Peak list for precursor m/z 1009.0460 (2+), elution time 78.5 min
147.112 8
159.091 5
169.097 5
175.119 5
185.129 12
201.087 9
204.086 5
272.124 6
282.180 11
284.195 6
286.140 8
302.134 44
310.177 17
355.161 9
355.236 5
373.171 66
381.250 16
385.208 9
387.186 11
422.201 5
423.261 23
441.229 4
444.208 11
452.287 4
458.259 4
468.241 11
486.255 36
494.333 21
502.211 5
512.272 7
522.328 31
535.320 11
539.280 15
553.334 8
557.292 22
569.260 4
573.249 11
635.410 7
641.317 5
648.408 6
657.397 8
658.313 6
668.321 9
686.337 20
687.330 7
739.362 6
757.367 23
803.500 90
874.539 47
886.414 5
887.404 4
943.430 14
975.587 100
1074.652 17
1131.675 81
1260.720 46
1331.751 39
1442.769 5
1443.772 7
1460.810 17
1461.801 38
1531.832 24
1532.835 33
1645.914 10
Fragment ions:
* 147.11 = y(1)
* 169.10 = internal-AP
* 185.13 = internal-AL
* 201.09 = internal-AE
* 272.12 = internal-AEA
* 282.18 = internal-PAI
* 284.20 = internal-VAL
* 286.14 = internal-DVA
* 302.13 = b(3)
* 310.18 = y(2)
* 355.16 = b(4)-H2O
* 355.24 = internal-VALA
* 373.17 = b(4)
* 381.25 = internal-PAIV
* 385.21 = internal-ALAE
* 387.19 = internal-EGVT
* 423.26 = y(3)
* 458.26 = a(5)
* 468.24 = b(5)-H2O
* 486.26 = b(5)
* 494.33 = internal-PAIVL
* 522.33 = y(4)
* 539.28 = b(6)-H2O
* 557.29 = b(6)
* 635.41 = y(5)
* 657.40 = internal-PAIVLY
* 668.32 = b(7)-H2O
* 686.34 = b(7)
* 739.36 = b(8)-H2O
* 757.37 = b(8)
* 803.50 = y(7)
* 874.54 = y(8)
* 886.41 = b(9)
* 943.43 = b(10)
* 975.59 = y(9)
* 1074.65 = y(10)
* 1131.68 = y(11)
* 1260.72 = y(12)
* 1331.75 = y(13)
* 1443.77 = y(14)-NH3
* 1460.81 = y(14)
* 1531.83 = y(15)
* 1532.84 = y(15) isotope
Best hit: SDVALAEAEGVTAPAIVLYK 99%
Modifications: none | Calculated mass: 2016.0779 Da | Precursor mass error: -0.2 ppm | Backbone bonds with an ion: 16 of 19 | Protein match: Protein disulfide-isomerase (SMACR_00384, A0A8S8ZR77) | Cleavage: one end was not made by the enzyme | Stretches of unproven order: S1-V3, P14-A15

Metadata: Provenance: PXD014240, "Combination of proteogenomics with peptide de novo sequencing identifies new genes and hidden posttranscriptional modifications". The sample material stems from Sordaria macrospora. Sample details: strain: R19027 (wild type); genotype: wild type; genome: PRJNA391581; material: mycelium; time: 7 days; medium: BMM liquid medium; method: trypsin digestion, pH 8. The digesting enzyme was trypsin.